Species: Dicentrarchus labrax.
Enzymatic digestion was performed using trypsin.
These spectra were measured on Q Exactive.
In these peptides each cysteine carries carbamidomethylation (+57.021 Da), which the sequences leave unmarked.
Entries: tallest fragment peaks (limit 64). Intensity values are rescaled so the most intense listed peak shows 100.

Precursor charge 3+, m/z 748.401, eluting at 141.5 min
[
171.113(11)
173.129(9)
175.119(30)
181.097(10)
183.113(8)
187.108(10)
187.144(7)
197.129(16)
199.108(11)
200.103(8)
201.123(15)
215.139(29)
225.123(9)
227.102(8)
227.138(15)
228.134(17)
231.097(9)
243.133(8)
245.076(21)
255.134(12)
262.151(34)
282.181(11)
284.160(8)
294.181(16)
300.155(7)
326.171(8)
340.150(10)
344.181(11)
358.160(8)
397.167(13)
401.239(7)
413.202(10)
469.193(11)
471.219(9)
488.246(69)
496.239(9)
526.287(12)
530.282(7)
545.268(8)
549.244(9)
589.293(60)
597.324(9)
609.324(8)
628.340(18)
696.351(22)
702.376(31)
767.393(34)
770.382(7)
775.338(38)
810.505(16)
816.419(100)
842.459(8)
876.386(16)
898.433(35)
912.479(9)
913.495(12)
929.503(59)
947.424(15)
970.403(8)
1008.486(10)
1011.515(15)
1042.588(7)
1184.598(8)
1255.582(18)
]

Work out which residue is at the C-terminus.
It is arginine (R).

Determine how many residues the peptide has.
21 amino acid residues.

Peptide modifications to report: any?
Negative.

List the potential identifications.
VSITELAQASNSLINLTPESR - high, 99%

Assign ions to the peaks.
- 171.113: int. TP-CO
- 173.129: int. SI-CO
- 175.119: y_1
- 181.097: int. TP-H2O
- 183.113: int. SI-H2O
- 187.108: b_2
- 187.144: int. IT-CO
- 197.129: int. IT-H2O
- 199.108: int. TP
- 200.103: int. AQ
- 201.123: int. SI
- 215.139: int. IT
- 225.123: int. EL-H2O
- 227.102: int. PE
- 228.134: int. IN
- 231.097: int. TE
- 243.133: int. EL
- 262.151: y_2
- 282.181: b_3-H2O
- 326.171: int. ITE-H2O
- 344.181: int. ITE
- 401.239: b_4
- 471.219: y_4-NH3
- 488.246: y_4
- 530.282: b_5
- 589.293: y_5
- 702.376: y_6
- 816.419: y_7
- 842.459: b_8
- 912.479: y_8-NH3
- 913.495: b_9
- 929.503: y_8
- 1042.588: y_9

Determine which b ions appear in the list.
b2, b4, b5, b8 and b9.

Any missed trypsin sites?
No, none.

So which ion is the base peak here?
Identity of m/z 816.419: y_7 - the last 7 residues (NLTPESR), charge 1+.